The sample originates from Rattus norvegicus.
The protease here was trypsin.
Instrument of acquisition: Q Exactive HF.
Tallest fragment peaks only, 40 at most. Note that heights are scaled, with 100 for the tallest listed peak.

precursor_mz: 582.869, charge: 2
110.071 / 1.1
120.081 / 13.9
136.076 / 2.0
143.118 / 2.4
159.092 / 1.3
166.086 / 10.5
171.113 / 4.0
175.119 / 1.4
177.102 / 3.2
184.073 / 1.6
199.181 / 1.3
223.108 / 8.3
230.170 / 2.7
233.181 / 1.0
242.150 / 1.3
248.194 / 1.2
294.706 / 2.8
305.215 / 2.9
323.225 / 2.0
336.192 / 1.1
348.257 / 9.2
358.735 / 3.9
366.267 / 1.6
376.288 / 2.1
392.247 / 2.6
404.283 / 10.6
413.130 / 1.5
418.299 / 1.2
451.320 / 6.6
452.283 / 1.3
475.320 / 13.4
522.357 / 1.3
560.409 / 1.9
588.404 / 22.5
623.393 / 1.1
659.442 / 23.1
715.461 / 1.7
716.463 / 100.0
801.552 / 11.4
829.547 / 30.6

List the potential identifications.
(tmtpro)-VALAGLLGF
Estimated probability: 99%

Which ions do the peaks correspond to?
166.086: y1, 223.108: y2, 336.192: y3, 404.283: b1, 475.320: b2, 588.404: b3, 659.442: b4, 716.463: b5, 829.547: b6, 376.288: a1, 560.409: a3, 801.552: a6, 143.118: int GL-CO, 171.113: int GL, 242.150: int LAG, 120.081: F immonium, 305.215: whole tag

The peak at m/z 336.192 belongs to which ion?
m/z 336.192 is due to y3, that is, the last 3 residues (LGF), charge 1+.

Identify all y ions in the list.
y1, y2 and y3.

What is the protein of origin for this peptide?
OCIA domain-containing protein 1 (Ociad2, A0ABK0L9E1), residues 216 to 224 (not unique: other genes encoding it, 1).

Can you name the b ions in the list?
b1, b2, b3, b4, b5 and b6.